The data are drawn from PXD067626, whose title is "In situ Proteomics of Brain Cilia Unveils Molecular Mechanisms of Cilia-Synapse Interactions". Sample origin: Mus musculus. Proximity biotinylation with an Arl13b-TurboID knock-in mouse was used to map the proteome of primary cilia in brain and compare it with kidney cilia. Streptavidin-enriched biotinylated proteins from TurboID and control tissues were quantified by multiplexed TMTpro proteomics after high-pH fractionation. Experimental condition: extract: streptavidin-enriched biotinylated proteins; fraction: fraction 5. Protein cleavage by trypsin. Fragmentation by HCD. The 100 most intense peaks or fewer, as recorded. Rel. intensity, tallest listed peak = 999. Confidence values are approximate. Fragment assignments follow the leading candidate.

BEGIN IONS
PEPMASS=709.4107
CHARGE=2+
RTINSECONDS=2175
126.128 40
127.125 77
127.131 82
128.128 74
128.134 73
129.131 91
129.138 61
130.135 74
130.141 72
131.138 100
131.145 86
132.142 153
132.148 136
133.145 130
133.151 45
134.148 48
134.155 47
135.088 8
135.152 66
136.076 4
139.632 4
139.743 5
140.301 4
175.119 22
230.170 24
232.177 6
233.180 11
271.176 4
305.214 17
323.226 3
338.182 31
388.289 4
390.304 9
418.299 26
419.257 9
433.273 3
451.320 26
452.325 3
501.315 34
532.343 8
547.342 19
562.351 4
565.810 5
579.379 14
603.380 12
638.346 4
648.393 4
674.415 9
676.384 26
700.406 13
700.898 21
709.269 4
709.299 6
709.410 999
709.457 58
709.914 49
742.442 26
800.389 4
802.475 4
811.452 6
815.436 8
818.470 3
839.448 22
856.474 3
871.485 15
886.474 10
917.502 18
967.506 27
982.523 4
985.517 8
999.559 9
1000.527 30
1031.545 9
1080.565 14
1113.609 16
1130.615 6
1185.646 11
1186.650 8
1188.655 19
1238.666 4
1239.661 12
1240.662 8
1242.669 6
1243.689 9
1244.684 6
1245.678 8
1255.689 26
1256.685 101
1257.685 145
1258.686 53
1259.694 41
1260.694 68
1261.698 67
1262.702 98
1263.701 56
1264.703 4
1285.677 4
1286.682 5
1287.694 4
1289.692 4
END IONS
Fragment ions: 175.119 y1 +R, 501.315 y4 +NVL, 815.436 y7 +AQD, 886.474 y8 +A, 999.559 y9 +L, 419.257 b1 +[+304.2071]-N, 532.343 b2 +L, 603.380 b3 +A, 674.415 b4 +A, 802.475 b5 +Q, 917.502 b6 +D, 1031.545 b7 +N, 1130.615 b8 +V, 1243.689 b9 +L, 271.176 y2-NH3, 700.406 parent-H2O++, 700.898 parent-NH3++, 709.410 parent++, 305.214 tag ion, 126.128 reporter, 127.125 reporter, 127.131 reporter, 128.128 reporter, 128.134 reporter, 129.131 reporter, 129.138 reporter, 130.135 reporter, 130.141 reporter, 131.138 reporter, 131.145 reporter, 132.142 reporter, 132.148 reporter, 133.145 reporter, 133.151 reporter, 134.148 reporter, 134.155 reporter, 135.152 reporter, 709.914 parent++ isotope, 1244.684 b9 isotope, 1245.678 b9 2nd isotope
Proposed sequence: [+304.2071]-NLAAQDNVLR
Reliability: secure, 99%
Modifications: a TMTpro tag on the N-terminus; Monoisotopic mass: 1416.8010 Da; Intensity explained: 69%; Bond coverage: 9 of 9; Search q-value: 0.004; Protein match: Tyrosine-protein phosphatase non-receptor type 23 (Ptpn23, Q6PB44); Protein positions: 621-630